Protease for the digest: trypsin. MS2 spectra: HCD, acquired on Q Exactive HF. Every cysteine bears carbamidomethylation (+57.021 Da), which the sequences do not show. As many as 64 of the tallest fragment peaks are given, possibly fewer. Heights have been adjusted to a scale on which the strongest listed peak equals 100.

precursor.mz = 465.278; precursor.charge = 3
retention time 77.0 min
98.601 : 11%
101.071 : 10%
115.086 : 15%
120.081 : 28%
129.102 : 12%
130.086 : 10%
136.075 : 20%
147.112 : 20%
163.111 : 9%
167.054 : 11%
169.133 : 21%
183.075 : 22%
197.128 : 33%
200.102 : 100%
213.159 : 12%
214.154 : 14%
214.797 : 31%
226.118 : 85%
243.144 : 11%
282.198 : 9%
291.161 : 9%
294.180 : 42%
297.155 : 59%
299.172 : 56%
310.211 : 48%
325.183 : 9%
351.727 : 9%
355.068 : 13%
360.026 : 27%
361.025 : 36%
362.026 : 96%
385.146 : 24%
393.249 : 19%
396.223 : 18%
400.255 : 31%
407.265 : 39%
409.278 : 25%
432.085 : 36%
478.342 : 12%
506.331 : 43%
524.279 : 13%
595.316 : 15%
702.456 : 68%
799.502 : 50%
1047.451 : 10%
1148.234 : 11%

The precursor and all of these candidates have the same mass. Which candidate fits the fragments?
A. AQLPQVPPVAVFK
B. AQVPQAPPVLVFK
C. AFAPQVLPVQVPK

Choice B (AQVPQAPPVLVFK).

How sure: secure
Marked peaks: 200.102 is b(2) | 226.118 is internal PQ | 702.456 is y(6) | 297.155 is internal PQA | 299.172 is b(3) | 799.502 is y(7) | 310.211 is internal PVL | 506.331 is y(4) | 294.180 is y(2) | 407.265 is internal PPVL | 197.128 is y(3)++ | 400.255 is y(7)++ | 120.081 is F immonium | 409.278 is internal PVLV | 183.075 is b(2)-NH3 | 147.112 is y(1) | 393.249 is y(3) | 396.223 is b(4) | 595.316 is b(6) | 524.279 is b(5) | 129.102 is y(1)-H2O | 213.159 is internal VL | 101.071 is Q immonium | 130.086 is y(1)-NH3 | 325.183 is internal QVP | 351.727 is y(6)++